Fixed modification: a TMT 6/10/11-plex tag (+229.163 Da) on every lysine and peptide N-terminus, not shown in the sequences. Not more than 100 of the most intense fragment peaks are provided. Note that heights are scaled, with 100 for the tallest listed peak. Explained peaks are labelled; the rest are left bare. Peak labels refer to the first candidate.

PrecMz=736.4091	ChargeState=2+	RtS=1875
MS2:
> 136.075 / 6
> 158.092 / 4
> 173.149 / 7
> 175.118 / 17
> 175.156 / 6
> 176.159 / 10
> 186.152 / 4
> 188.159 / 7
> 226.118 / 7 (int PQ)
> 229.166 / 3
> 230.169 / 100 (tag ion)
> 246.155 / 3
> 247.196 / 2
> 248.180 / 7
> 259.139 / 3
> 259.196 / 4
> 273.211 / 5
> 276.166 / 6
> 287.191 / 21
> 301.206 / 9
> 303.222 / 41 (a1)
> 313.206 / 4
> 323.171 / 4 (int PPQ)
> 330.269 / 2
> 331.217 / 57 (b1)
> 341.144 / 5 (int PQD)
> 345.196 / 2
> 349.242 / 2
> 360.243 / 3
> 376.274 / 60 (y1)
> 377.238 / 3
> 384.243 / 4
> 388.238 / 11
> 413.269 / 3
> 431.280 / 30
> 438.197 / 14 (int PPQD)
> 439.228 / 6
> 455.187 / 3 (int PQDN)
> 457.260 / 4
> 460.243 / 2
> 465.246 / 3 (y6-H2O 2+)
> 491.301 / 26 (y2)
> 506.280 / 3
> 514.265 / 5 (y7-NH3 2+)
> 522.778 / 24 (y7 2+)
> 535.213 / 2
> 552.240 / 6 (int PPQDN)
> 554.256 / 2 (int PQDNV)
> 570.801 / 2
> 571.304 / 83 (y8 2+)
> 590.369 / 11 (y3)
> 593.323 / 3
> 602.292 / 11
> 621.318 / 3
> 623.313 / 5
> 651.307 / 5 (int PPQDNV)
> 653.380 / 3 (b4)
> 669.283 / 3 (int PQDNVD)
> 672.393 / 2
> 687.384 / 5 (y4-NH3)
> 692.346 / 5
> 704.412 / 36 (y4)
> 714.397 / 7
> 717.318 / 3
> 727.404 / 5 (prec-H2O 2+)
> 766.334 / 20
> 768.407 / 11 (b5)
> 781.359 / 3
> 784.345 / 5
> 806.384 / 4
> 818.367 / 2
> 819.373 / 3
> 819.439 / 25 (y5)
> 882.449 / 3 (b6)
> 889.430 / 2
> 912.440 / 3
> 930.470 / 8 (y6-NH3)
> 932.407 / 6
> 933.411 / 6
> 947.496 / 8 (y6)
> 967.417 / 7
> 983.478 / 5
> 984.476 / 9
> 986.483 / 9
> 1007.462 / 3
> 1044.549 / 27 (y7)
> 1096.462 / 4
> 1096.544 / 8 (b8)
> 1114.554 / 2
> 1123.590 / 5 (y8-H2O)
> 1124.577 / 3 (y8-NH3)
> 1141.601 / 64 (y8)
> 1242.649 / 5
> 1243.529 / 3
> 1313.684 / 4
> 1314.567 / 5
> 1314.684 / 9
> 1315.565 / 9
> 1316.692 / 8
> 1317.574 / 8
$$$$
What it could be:
1. TPPQDNVDK (confidence 99%)
Theoretical neutral mass: 1470.8084 Da
Mass error: -3.2 ppm
Share of listed intensity explained: 63%
Cleavages seen: 8 of 8
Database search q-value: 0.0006
Source protein: Regulator of chromosome condensation (Rcc1, P25171)
Taxon: Drosophila melanogaster

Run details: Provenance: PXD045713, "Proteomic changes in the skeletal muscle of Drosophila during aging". Sample species: Drosophila melanogaster. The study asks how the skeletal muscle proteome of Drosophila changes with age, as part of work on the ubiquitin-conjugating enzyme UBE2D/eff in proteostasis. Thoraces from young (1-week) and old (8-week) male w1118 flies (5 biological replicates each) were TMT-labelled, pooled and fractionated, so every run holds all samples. Sample conditions: run type: fraction series; strain: w1118; material: thorax (skeletal muscle), male; mixed conditions: age 1 week and 8 weeks; fraction: 4. The digesting enzyme was trypsin. Mass spectrometer Orbitrap Fusion, fragmentation HCD.